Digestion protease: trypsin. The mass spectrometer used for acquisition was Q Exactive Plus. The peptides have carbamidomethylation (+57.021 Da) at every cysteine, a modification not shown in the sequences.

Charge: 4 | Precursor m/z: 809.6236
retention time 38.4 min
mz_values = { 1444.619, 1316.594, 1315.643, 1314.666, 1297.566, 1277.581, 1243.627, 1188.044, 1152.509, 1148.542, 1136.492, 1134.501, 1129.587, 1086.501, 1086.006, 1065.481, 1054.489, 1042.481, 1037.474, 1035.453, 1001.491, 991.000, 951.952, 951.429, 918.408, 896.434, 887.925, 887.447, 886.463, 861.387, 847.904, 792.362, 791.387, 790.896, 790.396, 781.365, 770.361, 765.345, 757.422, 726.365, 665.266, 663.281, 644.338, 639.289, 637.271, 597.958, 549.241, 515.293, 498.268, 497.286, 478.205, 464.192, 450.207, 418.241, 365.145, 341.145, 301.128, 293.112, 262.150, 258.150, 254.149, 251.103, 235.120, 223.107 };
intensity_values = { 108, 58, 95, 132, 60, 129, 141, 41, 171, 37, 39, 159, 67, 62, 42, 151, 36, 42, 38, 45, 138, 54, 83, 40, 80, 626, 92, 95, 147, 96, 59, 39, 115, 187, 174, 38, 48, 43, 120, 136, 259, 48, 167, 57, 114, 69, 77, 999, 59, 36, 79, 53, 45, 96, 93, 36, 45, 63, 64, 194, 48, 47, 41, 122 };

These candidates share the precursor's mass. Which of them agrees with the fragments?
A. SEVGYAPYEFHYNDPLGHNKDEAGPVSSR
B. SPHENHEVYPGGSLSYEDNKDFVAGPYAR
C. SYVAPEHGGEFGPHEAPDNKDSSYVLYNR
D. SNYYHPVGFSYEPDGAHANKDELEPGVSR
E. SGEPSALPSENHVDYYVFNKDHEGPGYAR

D fits best.

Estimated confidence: high
Ions assigned:
  223.11 internal SY-28
  235.12 internal HP
  251.10 internal SY
  254.15 internal PVG
  258.15 y5^2
  262.15 y2
  293.11 internal YE
  301.13 internal YH
  341.15 internal PDGA
  365.15 b3
  418.24 y4
  464.19 internal YYH
  478.21 internal PDGAH
  497.29 y5-18
  498.27 y5-17
  515.29 y5
  549.24 internal PDGAHA
  597.96 y17^3
  637.27 a5
  644.34 y6
  665.27 b5
  726.37 y13^2
  757.42 y7
  790.40 y15^2
  790.90 y15^2 13C
  792.36 y22^3
  847.90 y16^2
  861.39 b7
  886.46 y8
  887.93 y17-17^2
  896.43 y17^2
  918.41 b8
  951.95 y18-18^2
  1001.49 y9
  1042.48 y19^2
  1065.48 b9
  1086.01 y20^2
  1086.50 y20^2 13C
  1129.59 y10
  1134.50 b10-18
  1152.51 b10
  1188.04 y22^2
  1243.63 y11
  1277.58 y24-17^2
  1297.57 b11-18
  1314.67 y12
  1444.62 b12